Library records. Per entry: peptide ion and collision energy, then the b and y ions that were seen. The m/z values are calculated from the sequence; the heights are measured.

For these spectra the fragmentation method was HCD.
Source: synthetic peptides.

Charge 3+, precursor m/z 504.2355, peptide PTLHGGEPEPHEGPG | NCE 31
173.092	35	y2
199.108	19	b2
225.129	11	b4++
230.114	14	y3
253.640	8	b5++
282.150	18	b6++
297.138	4	y6++
312.192	2	b3
346.672	72	b7++
359.156	7	y4
395.198	43	b8++
410.185	79	y8++
449.251	12	b4
459.719	15	b9++
496.215	10	y5
506.272	3	b5
508.246	4	b10++
563.294	11	b6
576.775	7	b11++
593.268	100	y6
600.257	9	y12++
641.297	7	b12++
656.799	4	y13++
669.807	14	b13++
692.336	57	b7
707.323	14	y14++
722.310	7	y7
819.363	41	y8
918.432	8	b9
1005.427	1	y10
1015.484	1	b10
1062.449	5	y11

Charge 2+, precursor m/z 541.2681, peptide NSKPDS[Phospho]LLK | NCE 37
147.113	100	y1
202.082	22	b2
260.197	36	y2
330.177	7	b3
373.281	11	y3
376.683	7	y6++
440.731	7	y7++
540.279	6	y4
542.257	6	b5
752.359	54	y6
967.486	3	y8

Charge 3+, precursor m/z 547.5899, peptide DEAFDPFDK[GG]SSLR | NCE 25
175.119	3	y1
245.077	40	b2
316.114	14	b3
352.706	4	y5++
375.235	4	y3
410.220	4	y6++
462.267	10	y4
483.754	3	y7++
532.280	100	y8++
578.209	3	b5
589.794	26	y9++
663.328	23	y10++
698.846	50	y11++
704.405	6	y5
819.432	8	y6
966.500	4	y7
1063.553	12	y8
1178.580	4	y9

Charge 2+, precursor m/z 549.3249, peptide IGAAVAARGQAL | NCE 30
132.102	4	y1
171.113	31	b2
203.139	8	y2
242.150	41	b3
313.187	33	b4
393.235	5	y8++
412.255	11	b5
428.754	1	y9++
448.259	4	b10++
483.293	4	b6
483.778	5	b11++
544.320	8	y5
615.357	30	y6
686.394	100	y7
710.431	5	b8
785.463	56	y8
856.500	31	y9
895.511	9	b10
927.537	10	y10
966.548	2	b11
984.559	31	y11